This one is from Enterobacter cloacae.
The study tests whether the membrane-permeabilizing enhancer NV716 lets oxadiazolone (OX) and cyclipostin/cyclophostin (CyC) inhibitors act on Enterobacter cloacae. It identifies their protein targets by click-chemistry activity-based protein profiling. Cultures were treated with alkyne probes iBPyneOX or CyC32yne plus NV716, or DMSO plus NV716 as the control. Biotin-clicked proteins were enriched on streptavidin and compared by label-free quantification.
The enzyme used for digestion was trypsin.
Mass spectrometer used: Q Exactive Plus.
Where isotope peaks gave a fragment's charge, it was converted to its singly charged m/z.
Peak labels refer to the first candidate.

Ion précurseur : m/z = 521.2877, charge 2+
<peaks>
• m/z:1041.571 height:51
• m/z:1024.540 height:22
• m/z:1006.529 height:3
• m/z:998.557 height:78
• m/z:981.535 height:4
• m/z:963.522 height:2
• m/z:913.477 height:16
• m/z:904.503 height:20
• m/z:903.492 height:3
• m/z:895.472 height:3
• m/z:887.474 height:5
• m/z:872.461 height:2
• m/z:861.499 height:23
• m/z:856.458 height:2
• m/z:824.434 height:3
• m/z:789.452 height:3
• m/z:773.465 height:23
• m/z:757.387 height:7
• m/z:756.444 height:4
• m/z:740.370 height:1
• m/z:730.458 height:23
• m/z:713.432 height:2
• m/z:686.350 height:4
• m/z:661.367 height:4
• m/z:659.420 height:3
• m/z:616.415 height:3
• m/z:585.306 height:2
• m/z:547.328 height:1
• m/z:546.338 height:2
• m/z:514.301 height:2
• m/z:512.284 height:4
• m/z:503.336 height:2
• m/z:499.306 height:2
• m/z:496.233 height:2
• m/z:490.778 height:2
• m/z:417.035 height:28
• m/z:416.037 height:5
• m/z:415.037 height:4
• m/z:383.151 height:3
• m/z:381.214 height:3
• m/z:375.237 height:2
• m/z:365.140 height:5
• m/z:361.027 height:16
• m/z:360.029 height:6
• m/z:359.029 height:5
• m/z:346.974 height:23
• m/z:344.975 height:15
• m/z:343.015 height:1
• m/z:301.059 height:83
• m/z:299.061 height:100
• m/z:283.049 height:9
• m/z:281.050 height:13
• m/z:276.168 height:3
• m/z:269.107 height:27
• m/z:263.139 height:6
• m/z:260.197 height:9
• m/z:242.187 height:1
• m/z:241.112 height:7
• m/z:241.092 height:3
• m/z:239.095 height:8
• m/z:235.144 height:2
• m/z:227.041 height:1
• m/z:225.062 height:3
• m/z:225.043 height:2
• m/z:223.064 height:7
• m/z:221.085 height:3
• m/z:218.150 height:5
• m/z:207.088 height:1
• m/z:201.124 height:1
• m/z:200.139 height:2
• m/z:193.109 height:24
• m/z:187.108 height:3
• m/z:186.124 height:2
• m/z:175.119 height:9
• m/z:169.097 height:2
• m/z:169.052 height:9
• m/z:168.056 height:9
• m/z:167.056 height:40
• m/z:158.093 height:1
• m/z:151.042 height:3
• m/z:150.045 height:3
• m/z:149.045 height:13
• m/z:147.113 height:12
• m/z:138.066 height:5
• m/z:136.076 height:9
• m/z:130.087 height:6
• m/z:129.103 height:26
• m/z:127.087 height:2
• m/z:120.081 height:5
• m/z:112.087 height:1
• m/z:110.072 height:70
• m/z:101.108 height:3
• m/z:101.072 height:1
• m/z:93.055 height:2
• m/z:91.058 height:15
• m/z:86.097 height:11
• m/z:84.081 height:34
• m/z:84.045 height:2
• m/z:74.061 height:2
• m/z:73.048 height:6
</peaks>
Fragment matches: 1041.571 is precursor; 84.081 is imm. K-NH3; 129.103 is y1-H2O; 913.477 is y9; 147.113 is y1; 136.076 is imm. Y; 757.387 is y7; 130.087 is y1-NH3; 218.150 is y2; 120.081 is imm. F; 686.350 is y6; 661.367 is b7; 512.284 is precursor-H2O 2+; 381.214 is y3; 824.434 is b8; 895.472 is b9; 101.108 is a1; 856.458 is y8; 169.097 is b2-NH3; 200.139 is y2-H2O; 585.306 is y5; 186.124 is b2; 514.301 is b6; 74.061 is imm. T; 201.124 is y2-NH3; 740.370 is y7-NH3
Suggested sequence: KGVATGFYAK [probable]
Modified residues: none; Chemical formula: C49H76N12O13; Error: -4.4 ppm; Measured neutral mass: 1040.561 Da; Residues whose order the peaks leave open: none